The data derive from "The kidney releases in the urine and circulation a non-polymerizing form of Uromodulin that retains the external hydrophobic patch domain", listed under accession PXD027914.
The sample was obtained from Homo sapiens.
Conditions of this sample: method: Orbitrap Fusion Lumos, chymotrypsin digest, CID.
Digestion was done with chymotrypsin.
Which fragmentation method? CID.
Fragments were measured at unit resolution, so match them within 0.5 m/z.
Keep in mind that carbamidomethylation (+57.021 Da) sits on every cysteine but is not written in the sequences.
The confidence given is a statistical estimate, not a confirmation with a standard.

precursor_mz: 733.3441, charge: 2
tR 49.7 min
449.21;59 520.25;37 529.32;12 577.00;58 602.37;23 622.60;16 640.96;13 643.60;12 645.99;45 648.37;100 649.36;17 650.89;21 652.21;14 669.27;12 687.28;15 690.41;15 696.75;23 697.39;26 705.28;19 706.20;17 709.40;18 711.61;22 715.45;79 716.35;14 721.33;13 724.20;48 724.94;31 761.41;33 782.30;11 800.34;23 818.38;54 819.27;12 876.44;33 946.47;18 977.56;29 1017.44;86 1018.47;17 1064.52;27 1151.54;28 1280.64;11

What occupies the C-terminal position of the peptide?
Phenylalanine (F).

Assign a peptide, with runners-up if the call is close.
GQESSTDIKAPEGF (confidence 0.99)

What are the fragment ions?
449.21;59[y4] 520.25;37[y5] 529.32;12[n/a] 577.00;58[n/a] 602.37;23[n/a] 622.60;16[n/a] 640.96;13[y12++] 643.60;12[n/a] 645.99;45[n/a] 648.37;100[y6] 649.36;17[y6 iso1] 650.89;21[b13++] 652.21;14[n/a] 669.27;12[n/a] 687.28;15[b7-H2O] 690.41;15[n/a] 696.75;23[n/a] 697.39;26[n/a] 705.28;19[b7] 706.20;17[n/a] 709.40;18[n/a] 711.61;22[n/a] 715.45;79[n/a] 716.35;14[n/a] 721.33;13[n/a] 724.20;48[parent-H2O++] 724.94;31[n/a] 761.41;33[y7] 782.30;11[n/a] 800.34;23[b8-H2O] 818.38;54[b8] 819.27;12[b8 iso1] 876.44;33[y8] 946.47;18[b9] 977.56;29[y9] 1017.44;86[b10] 1018.47;17[b10 iso1] 1064.52;27[y10] 1151.54;28[y11] 1280.64;11[y12]

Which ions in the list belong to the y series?
y4, y5, y6, y7, y8, y9, y10, y11 and y12.